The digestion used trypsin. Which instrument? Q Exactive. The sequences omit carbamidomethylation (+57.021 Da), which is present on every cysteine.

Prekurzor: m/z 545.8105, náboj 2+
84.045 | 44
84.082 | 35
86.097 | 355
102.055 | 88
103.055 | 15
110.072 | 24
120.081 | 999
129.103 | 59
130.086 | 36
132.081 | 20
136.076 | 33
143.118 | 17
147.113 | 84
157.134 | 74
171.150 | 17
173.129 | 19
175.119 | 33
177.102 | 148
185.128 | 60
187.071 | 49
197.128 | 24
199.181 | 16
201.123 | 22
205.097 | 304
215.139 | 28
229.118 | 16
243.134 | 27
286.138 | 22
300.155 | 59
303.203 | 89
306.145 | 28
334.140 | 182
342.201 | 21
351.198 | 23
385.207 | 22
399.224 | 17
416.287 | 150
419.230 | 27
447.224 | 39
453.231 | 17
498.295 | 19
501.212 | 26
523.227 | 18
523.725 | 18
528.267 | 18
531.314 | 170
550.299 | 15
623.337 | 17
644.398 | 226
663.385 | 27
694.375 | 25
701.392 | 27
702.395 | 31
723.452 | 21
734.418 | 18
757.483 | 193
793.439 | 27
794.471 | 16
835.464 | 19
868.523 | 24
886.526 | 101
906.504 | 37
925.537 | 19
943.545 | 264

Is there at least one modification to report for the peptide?
No, there is none to report.

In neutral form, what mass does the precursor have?
Subtract 1.00728 from the m/z and multiply the result by 2: 1089.606 Da.

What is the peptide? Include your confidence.
FGELIDLGVK, confident, 99%

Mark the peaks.
84.045 immonium E-18
84.082 immonium K-17
86.097 immonium L/I
102.055 immonium E
120.081 immonium F
129.103 y1-18
130.086 y1-17
147.113 y1
177.102 a2
187.071 GE internal
201.123 ID-28 internal
205.097 b2
215.139 EL-28 internal
229.118 ID internal
243.134 EL internal
286.138 DLG internal
300.155 GEL internal
303.203 y3
306.145 a3
334.140 b3
342.201 LID internal
385.207 DLGV internal
399.224 IDLG internal
416.287 y4
419.230 a4
447.224 b4
531.314 y5
644.398 y6
757.483 y7
886.526 y8
925.537 y9-18
943.545 y9

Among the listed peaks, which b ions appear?
b2, b3 and b4.

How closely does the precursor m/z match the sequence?
The calculated m/z equals 545.8108; accordingly, the error equals -0.5 ppm.

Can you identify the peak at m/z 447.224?
Assignment for m/z 447.224: b4, i.e. the first 4 residues (FGEL), charge 1+.

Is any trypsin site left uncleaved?
No missed sites.